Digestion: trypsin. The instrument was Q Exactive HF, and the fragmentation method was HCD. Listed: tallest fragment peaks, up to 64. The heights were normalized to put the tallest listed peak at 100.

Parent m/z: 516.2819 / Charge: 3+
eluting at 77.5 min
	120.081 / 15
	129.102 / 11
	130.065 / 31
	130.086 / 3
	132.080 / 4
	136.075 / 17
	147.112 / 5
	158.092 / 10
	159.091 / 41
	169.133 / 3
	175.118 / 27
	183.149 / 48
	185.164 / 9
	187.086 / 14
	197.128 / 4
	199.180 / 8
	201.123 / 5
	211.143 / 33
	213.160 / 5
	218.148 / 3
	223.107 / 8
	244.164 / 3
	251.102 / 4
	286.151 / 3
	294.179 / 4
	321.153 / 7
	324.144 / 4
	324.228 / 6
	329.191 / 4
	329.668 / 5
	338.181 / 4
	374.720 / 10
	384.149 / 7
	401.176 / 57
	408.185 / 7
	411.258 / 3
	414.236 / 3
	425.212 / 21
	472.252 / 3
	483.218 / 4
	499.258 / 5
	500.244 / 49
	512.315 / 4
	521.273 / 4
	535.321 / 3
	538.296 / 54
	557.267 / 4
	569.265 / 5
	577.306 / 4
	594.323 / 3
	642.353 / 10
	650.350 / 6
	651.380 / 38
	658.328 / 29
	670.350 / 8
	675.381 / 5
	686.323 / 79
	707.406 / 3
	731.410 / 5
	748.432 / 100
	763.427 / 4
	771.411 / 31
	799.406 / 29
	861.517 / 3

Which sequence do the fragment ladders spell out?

The neutral mass calculated from the precursor m/z 516.2819 and charge 3+ is 1545.824 Da.

y ions: C-terminus first, starting mass water plus a proton (19.018):
y1 175.118: +156.100 = R
y2 338.181: +163.063 = Y
y3 425.212: +87.031 = S
y4 538.296: +113.084 = L/I
y5 651.380: +113.084 = L/I
y6 748.432: +97.052 = P
y7 861.517: +113.085 = L/I
From: last y ion; to: whole peptide (MH+); difference: 685.31 = a gap (residues unknown)

Start at 1.007 (a proton) and follow the b series from the N-terminus:
b2 286.151: +285.144 = a gap that may be E + R, or V + W (this step gives no order)
b3 401.176: +115.025 = D
b4 500.244: +99.068 = V
b5 686.323: +186.079 = W
b6 799.406: +113.083 = L/I

From these steps alone: {285.144}DVWLPLLSYR. L is written for L/I.

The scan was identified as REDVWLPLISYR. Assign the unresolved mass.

- RE: calculated 285.144, observed 285.144
Total: 1545.830 Da calculated, 1545.824 Da from the precursor.

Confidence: confident
Matched peaks:
175.12,y(1)
338.18,y(2)
425.21,y(3)
538.30,y(4)
651.38,y(5)
748.43,y(6)
374.72,y(6)++
861.52,y(7)
286.15,b(2)
401.18,b(3)
500.24,b(4)
686.32,b(5)
799.41,b(6)
158.09,y(1)-NH3
321.15,y(2)-NH3
408.19,y(3)-NH3
521.27,y(4)-NH3
731.41,y(6)-NH3
384.15,b(3)-NH3
483.22,b(4)-NH3
472.25,a(4)
658.33,a(5)
771.41,a(6)
183.15,int LP-CO
201.12,int IS
211.14,int LP
223.11,int SY-CO
251.10,int SY
324.23,int LPL
411.26,int PLIS
136.08,Imm-Y
159.09,Imm-W